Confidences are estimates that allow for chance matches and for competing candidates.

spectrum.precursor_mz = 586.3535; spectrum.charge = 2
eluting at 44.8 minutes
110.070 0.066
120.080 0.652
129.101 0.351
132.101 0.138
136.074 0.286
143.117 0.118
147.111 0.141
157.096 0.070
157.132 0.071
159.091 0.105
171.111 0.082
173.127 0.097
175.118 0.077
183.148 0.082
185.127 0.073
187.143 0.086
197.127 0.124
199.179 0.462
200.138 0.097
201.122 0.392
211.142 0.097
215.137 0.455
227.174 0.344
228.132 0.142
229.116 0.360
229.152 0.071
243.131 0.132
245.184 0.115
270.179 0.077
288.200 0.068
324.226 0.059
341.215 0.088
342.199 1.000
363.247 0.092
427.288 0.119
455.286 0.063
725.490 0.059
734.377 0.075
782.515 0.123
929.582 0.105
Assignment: EIFGPVAVVIK, probability 0.55
Peak labels: immonium F (120.080), y1-H2O (129.101), y1 (147.111), a2 (215.137), b2 (243.131), internal VAV (270.179), y7 2+ (363.247), y7 (725.490), y8 (782.515), y9 (929.582)

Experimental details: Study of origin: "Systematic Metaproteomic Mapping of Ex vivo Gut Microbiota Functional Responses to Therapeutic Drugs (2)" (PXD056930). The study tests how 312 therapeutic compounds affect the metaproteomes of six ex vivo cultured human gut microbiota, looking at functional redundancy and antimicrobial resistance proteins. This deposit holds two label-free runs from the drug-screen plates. Sample details: organism: human gut metagenome; material: feces (ex vivo cultured gut microbiota). For digestion, trypsin was used. Instrument used: Orbitrap Exploris 480. Fragmentation used: HCD.